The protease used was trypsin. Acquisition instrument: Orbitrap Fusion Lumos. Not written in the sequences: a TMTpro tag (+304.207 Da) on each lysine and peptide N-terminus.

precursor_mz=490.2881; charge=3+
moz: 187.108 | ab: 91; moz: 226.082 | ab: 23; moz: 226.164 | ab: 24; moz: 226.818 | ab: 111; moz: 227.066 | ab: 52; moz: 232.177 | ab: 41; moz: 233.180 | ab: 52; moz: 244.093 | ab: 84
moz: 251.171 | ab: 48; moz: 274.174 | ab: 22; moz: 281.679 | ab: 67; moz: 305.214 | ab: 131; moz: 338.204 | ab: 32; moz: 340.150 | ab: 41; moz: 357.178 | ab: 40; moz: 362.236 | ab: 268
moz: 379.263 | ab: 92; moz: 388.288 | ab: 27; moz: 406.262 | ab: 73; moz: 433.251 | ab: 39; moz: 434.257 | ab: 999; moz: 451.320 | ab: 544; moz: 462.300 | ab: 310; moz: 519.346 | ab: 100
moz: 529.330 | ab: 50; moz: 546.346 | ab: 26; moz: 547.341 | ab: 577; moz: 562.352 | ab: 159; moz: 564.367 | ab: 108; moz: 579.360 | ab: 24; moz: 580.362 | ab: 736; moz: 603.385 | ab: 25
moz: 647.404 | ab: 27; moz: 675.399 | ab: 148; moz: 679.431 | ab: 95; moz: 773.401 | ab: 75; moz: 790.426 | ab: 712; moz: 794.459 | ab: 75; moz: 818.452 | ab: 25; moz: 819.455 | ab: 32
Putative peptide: EIQDVEK, confident, 99%
Chemical formula: C52[13C]14H111N11[15N]4O21 | Calculated monoisotopic mass: 1467.8430 Da | Precursor mass error: -0.4 ppm | Explained intensity: 76% | Cleavages seen: 6 of 6 | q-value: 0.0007 | Order not shown by the fragments: none
Peak identities: 226.164 = y1++; 244.093 = int. QD; 281.679 = y2-H2O++; 305.214 = tag ion; 357.178 = int. IQD; 406.262 = a1; 434.257 = b1; 451.320 = y1; 519.346 = a2; 529.330 = b2-H2O; 547.341 = b2; 562.352 = y2-H2O; 580.362 = y2; 647.404 = a3; 675.399 = b3; 679.431 = y3; 773.401 = b4-NH3; 790.426 = b4; 794.459 = y4